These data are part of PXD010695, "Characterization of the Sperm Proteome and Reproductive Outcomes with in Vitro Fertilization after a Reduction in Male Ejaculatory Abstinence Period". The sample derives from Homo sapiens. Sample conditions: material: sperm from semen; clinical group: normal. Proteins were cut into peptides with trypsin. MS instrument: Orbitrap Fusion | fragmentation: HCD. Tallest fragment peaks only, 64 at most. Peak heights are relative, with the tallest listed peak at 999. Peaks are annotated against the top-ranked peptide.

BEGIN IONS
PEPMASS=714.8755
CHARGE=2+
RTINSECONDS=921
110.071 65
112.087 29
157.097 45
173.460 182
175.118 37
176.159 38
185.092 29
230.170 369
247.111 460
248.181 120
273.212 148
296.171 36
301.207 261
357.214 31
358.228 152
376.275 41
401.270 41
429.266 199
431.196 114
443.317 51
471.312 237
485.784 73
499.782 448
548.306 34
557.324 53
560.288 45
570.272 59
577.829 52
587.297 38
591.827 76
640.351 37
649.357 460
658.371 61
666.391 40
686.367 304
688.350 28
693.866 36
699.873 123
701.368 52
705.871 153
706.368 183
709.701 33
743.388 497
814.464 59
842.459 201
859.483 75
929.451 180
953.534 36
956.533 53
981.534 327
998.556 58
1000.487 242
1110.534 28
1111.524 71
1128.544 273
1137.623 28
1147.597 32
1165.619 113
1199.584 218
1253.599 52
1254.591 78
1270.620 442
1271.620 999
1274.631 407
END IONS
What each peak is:
mz,ion
112.087,imm(R-NH3)
157.097,internal GV
185.092,internal PS
230.170,intact tag
247.111,y2+
273.212,a1+
301.207,b1+
401.270,a2+
429.266,b2+
431.196,y4+
499.782,b8++
548.306,b9++
557.324,b4+
570.272,y5-NH3+
587.297,y5+
591.827,b10++
640.351,b11++
658.371,a5+
686.367,b5+
705.871,precursor-H2O++
706.368,precursor-NH3++
743.388,b6+
814.464,a7+
842.459,b7+
929.451,y9+
981.534,b8-NH3+
998.556,b8+
1000.487,y10+
1110.534,y11-H2O+
1111.524,y11-NH3+
1128.544,y11+
1165.619,b10-NH3+
Suggested sequence: (tmt)-AQAGEGVRPSPM
Probability: 99%
Close rivals: none
Molecular formula: C57[13C]4H102N17[15N]O19S
Taxon: Homo sapiens
Observed mass: 1427.736 Da
Cleavage: one end was not made by the enzyme
Residues whose order the peaks leave open: none